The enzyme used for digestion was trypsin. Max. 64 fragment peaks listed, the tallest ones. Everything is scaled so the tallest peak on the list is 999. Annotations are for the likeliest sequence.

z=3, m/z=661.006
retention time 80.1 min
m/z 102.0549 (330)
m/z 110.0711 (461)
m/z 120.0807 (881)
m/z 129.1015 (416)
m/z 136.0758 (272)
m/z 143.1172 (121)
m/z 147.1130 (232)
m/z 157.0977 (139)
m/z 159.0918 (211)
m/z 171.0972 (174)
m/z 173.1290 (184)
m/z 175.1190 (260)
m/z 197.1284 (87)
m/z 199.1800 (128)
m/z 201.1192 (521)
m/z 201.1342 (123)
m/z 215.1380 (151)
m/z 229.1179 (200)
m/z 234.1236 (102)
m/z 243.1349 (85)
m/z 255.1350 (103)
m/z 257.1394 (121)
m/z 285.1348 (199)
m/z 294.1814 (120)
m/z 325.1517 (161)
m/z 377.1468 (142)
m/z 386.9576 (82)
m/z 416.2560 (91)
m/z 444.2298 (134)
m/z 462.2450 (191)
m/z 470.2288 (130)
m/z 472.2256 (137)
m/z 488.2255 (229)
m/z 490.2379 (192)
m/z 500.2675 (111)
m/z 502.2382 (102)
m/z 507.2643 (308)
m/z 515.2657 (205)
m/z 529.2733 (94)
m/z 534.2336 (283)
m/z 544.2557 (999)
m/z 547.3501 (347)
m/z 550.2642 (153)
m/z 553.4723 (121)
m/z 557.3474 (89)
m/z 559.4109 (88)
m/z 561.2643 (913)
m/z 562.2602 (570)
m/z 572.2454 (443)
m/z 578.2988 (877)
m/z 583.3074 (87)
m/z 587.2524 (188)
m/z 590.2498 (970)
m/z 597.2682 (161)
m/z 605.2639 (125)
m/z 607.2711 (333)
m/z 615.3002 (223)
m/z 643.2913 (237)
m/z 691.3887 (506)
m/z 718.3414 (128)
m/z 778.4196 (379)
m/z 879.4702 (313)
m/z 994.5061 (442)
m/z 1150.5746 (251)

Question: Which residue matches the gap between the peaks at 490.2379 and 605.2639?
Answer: The interval measures 115.0260 and matches aspartate (D), residue mass 115.0269.

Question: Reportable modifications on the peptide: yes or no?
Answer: No, none.

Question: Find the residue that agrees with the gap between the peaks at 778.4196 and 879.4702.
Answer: Subtraction gives 101.0506, which matches the residue mass of threonine (T) (101.0477).

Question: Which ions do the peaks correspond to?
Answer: y(1) +R = 175.1190, y(4) +NAF = 507.2643, y(5) +A = 578.2988, y(6) +I = 691.3887, y(7) +S = 778.4196, y(8) +T = 879.4702, y(9) +D = 994.5061, y(11) +GV = 1150.5746, b(2) +EV = 229.1179, b(4) +NF = 490.2379, b(5) +D = 605.2639, b(6) +L = 718.3414, b(3)-H2O = 325.1517, b(4)-H2O = 472.2256, b(5)-H2O = 587.2524, a(1) = 102.0549, int. NFD = 377.1468, immonium F = 120.0807

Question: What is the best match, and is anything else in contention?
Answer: EVNFDLIGVDTSIANAFR, 99%

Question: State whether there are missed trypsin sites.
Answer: No site was missed.

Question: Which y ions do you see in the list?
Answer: y1, y4, y5, y6, y7, y8, y9 and y11.

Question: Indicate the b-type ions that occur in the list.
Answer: b2, b4, b5 and b6.

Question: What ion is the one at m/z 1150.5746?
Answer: The annotation at m/z 1150.5746 is y(11), which stands for the last 11 residues (GVDTSIANAFR), charge 1+.